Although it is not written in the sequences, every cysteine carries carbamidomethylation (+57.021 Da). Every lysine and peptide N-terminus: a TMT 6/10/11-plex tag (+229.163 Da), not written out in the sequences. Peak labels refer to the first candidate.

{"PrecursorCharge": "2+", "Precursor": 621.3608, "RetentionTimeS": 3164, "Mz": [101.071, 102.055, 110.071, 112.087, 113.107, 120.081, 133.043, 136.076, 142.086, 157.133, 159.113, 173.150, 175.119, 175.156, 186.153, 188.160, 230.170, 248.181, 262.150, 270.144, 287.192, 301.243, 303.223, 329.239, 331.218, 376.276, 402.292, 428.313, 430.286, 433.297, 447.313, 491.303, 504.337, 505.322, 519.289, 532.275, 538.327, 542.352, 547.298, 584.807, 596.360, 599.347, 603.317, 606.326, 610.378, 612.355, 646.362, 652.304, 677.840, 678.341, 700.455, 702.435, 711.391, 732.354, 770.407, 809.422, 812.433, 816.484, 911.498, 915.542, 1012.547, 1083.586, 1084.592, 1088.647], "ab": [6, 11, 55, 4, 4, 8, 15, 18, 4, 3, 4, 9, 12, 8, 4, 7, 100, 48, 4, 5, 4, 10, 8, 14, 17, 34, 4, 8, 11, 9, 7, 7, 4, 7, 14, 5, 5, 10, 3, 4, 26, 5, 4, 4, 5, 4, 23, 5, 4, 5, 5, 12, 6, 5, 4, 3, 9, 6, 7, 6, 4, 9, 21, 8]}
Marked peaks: 376.276 y1 +K, 433.297 y2 +G, 596.360 y3 +Y, 711.391 y4 +D, 812.433 y5 +T, 911.498 y6 +V, 331.218 b1 +T, 430.286 b2 +V, 646.362 b4 +TD, 809.422 b5 +Y, 303.223 a1, 402.292 a2, 612.355 precursor-H2O^2, 136.076 Imm-Y, 230.170 cleaved tag
Candidates, best first:
1. TVTDYGK (confidence 99%)
Mods: only the fixed ones
Chemical formula: C50[13C]8H94N10[15N]2O17
Theoretical neutral mass: 1240.7069 Da
Precursor error: +0.1 ppm
Bonds covered: 6 of 6
Peptide ends: one end was not made by the enzyme
Order not shown by the fragments: none

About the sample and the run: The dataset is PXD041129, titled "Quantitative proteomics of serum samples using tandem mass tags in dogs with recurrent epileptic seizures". Sample origin: Canis lupus. Experimental condition: material: serum. Protease: trypsin. MS instrument: Q Exactive.